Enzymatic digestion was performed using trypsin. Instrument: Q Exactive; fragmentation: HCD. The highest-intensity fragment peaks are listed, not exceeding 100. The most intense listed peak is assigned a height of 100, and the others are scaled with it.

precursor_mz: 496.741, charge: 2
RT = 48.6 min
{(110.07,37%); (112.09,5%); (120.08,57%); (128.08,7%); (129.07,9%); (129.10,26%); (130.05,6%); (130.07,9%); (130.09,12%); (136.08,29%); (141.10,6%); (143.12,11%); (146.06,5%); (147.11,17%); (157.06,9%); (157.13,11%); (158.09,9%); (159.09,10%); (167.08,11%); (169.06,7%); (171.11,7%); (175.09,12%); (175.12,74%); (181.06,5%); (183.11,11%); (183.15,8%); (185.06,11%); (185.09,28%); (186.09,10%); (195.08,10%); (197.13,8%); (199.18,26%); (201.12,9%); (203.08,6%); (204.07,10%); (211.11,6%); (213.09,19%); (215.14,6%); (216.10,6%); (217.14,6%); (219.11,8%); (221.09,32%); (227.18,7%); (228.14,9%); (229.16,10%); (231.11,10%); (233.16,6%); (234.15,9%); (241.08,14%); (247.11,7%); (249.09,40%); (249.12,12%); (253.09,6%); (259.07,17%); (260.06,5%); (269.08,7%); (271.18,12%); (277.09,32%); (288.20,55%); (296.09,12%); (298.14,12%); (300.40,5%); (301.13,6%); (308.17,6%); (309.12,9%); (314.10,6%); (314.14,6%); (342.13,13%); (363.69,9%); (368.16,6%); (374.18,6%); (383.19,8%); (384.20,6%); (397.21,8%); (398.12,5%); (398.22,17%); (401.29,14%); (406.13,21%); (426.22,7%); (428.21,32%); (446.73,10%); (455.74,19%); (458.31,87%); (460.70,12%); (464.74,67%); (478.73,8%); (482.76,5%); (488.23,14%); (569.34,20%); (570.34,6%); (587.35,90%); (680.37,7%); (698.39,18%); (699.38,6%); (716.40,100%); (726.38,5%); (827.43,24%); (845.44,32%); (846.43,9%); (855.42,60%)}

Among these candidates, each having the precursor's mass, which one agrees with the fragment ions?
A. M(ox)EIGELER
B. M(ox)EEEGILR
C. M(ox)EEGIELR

Best fit: B

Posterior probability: 0.99
Annotated peaks: immonium R-NH3 at 112.09, y1-NH3 at 158.09, y1 at 175.12, b2-CH4SO at 213.09, a2 at 249.09, b2-H2O at 259.07, y2-NH3 at 271.18, b2 at 277.09, y2 at 288.20, b3-CH4SO at 342.13, y3 at 401.29, b3 at 406.13, y4 at 458.31, precursor-CH4SO²⁺ at 464.74, precursor-NH3²⁺ at 488.23, y5-H2O at 569.34, y5 at 587.35, y6-H2O at 698.39, y6 at 716.40, y7-H2O at 827.43, y7 at 845.44